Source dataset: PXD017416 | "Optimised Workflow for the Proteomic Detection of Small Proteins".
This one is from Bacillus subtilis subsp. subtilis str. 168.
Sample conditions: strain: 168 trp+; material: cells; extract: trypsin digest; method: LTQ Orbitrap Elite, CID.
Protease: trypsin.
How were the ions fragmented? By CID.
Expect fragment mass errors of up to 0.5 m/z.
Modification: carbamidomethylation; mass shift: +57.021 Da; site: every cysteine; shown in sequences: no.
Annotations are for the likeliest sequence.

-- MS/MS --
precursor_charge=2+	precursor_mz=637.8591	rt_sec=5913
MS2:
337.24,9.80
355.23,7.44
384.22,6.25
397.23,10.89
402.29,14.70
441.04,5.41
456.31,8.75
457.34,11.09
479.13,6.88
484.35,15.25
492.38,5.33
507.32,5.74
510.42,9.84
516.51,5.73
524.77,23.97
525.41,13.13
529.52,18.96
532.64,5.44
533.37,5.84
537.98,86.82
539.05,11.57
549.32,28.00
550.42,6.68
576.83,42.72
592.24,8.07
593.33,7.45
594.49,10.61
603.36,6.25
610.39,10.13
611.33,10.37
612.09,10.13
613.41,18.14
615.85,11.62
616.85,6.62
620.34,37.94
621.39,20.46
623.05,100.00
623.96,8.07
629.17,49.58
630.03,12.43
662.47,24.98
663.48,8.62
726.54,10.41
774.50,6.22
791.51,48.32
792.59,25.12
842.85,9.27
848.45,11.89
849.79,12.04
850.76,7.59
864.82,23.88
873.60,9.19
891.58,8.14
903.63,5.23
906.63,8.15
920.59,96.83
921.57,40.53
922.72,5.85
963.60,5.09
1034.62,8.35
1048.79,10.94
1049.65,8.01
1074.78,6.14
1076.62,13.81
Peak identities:
402.29	y3+ +NLR
549.32	y4+ +F
662.47	y5+ +L
791.51	y6+ +E
920.59	y7+ +E
1048.79	y8+ +K
355.23	b3+ +[Delta:H(2)C(2)]-SLK
484.35	b4+ +E
613.41	b5+ +E
726.54	b6+ +L
873.60	b7+ +F
384.22	y3-H2O+
774.50	y6-NH3+
903.63	y7-NH3+
337.24	b3-H2O+
456.31	a4+
629.17	parent-H2O++
550.42	y4+ M+1
663.48	y5+ M+1
792.59	y6+ M+1
921.57	y7+ M+1
1049.65	y8+ M+1
Proposed sequence: [Delta:H(2)C(2)]-SLKEELFNLR
P(correct): 70%